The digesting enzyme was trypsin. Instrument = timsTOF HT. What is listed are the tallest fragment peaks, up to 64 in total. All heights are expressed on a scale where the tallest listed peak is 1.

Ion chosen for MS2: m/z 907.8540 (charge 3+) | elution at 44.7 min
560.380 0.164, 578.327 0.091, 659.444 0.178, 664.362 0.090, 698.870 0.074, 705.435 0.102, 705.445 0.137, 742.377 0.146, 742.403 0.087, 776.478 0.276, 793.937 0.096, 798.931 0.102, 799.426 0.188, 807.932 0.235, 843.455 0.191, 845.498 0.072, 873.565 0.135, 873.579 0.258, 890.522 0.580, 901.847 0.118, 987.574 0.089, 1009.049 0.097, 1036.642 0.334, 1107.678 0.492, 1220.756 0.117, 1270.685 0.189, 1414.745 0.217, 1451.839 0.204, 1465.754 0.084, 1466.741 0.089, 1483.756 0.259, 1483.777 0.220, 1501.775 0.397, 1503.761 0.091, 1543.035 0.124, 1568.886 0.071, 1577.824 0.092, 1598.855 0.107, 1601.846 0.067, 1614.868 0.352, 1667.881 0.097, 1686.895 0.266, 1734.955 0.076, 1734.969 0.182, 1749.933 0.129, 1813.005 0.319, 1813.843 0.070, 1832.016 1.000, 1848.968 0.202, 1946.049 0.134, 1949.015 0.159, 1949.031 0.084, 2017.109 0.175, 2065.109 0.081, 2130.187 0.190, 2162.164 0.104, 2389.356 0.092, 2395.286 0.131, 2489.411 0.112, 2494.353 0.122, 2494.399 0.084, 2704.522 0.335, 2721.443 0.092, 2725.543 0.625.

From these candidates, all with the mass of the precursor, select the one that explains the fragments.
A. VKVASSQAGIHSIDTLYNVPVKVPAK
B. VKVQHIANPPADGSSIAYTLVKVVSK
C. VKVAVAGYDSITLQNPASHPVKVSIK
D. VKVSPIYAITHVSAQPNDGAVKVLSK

Option B: VKVQHIANPPADGSSIAYTLVKVVSK. Matched fragment ions of the b and y series: 2 for A, 30 for B, 2 for C and 2 for D.

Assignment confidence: 0.99
Interpreted peaks: [(1832.016, "y18"), (890.522, "b8"), (1107.678, "y10"), (1501.775, "b15"), (1614.868, "b16"), (1036.642, "y9"), (776.478, "b7"), (1483.756, "b15-H2O"), (873.579, "y8"), (807.932, "b16++"), (1414.745, "b14"), (1451.839, "y14"), (1848.968, "b18"), (843.455, "b17++"), (2130.187, "y21"), (1270.685, "b12"), (799.426, "b16-NH3++"), (1734.969, "y17"), (659.444, "y6"), (2017.109, "y20"), (560.380, "y5"), (742.377, "b15-H2O++"), (705.445, "b6"), (1946.049, "y19"), (2395.286, "y23"), (2494.353, "y24"), (901.847, "parent-H2O+++"), (1220.756, "y11"), (2162.164, "b21"), (798.931, "b16-H2O++"), (1009.049, "y20++"), (1667.881, "b17-H2O"), (2389.356, "b23"), (578.327, "b11++"), (664.362, "b13++"), (987.574, "b9"), (698.870, "b14-H2O++")]